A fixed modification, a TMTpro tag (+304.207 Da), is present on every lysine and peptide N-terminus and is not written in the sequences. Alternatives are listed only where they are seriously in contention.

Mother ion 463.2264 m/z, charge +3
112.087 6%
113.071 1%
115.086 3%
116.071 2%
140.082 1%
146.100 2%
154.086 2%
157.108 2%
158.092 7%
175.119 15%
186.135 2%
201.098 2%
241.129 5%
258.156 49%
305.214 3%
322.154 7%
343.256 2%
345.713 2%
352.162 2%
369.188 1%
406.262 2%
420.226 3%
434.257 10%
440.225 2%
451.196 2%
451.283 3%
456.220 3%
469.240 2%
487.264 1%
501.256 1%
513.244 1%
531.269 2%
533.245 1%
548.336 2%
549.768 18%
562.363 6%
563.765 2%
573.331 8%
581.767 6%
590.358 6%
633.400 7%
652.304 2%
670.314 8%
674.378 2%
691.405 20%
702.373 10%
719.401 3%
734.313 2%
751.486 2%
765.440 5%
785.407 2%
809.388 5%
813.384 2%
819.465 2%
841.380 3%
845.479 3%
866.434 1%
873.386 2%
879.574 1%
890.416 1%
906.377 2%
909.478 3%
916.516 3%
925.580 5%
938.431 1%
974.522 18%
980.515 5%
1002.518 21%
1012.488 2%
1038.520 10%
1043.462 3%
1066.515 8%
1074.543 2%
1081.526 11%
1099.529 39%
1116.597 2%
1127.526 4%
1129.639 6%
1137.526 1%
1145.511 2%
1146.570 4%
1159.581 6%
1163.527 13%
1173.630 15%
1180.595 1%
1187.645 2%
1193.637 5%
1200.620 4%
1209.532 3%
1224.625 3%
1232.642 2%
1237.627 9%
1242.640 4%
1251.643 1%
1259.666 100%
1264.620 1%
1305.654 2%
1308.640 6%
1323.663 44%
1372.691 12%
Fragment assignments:
mz,ion
175.12,y1 +R
322.15,y2 +M(+15.99)
451.20,y3 +E
434.26,b1 +E
590.36,b2 +R
719.40,b3 +E
866.43,b4 +M(+15.99)
469.24,b5++ +A
1066.52,b6 +E
157.11,y1-H2O
158.09,y1-NH3
258.16,y2-CH4SO
734.31,y6-CH4SO
890.42,y7-CH4SO
573.33,b2-NH3
702.37,b3-NH3
1002.52,b6-CH4SO
406.26,a1
562.36,a2
691.41,a3
1038.52,a6
112.09,imm R-NH3
305.21,whole tag
ID: EREM(+15.99)AEM(+15.99)R (confidence 0.99)
Calculated monoisotopic mass: 1386.6556 Da | From protein: Prelamin-A/C (Lmna, P48678)

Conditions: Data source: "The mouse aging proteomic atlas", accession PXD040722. The origin of the sample is Mus musculus. Recorded for this sample: strain: C57BL/6J; genotype: wild type; mixed in run: ages 6, 15, 24 and 30 months. Protease: trypsin. Tandem mass spectra were obtained on Orbitrap Fusion Lumos.